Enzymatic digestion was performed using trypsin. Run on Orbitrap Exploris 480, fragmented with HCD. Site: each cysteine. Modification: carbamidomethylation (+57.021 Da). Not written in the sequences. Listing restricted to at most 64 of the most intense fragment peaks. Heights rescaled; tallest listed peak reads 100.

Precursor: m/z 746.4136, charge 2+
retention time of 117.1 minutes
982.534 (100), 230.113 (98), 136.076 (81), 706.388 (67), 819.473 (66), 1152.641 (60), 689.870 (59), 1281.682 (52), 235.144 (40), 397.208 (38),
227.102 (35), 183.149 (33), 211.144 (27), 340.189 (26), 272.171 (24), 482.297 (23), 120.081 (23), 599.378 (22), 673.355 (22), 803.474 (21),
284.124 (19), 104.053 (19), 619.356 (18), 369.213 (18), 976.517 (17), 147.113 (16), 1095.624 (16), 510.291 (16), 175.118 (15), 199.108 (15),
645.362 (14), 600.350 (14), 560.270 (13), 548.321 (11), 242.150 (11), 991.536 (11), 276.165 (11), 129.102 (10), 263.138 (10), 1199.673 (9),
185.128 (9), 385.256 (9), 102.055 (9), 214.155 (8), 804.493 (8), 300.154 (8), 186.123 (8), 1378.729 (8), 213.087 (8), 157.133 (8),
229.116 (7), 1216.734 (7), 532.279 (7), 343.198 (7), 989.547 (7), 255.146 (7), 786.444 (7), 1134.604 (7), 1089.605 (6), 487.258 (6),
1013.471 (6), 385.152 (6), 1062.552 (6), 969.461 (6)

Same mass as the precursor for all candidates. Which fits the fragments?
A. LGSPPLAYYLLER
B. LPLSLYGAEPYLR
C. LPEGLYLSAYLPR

Which one? C, LPEGLYLSAYLPR.

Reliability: near certain, 99%
Assigned peaks: y1 (175.118), y2 (272.171), y3 (385.256), y4 (548.321), y5 (619.356), y6 (706.388), y7 (819.473), y8 (982.534), y9 (1095.624), y10 (1152.641), y11 (1281.682), y12 (1378.729), y12^2+ (689.870), b2 (211.144), b3 (340.189), b4 (397.208), b5 (510.291), b6 (673.355), b7 (786.444), y2-NH3 (255.146), a2 (183.149), a4 (369.213), a5 (482.297), a6 (645.362), internal PE-CO (199.108), internal PE (227.102), internal PEG (284.124), internal EGL (300.154), internal PEGLY (560.270), immonium E (102.055), immonium Y (136.076)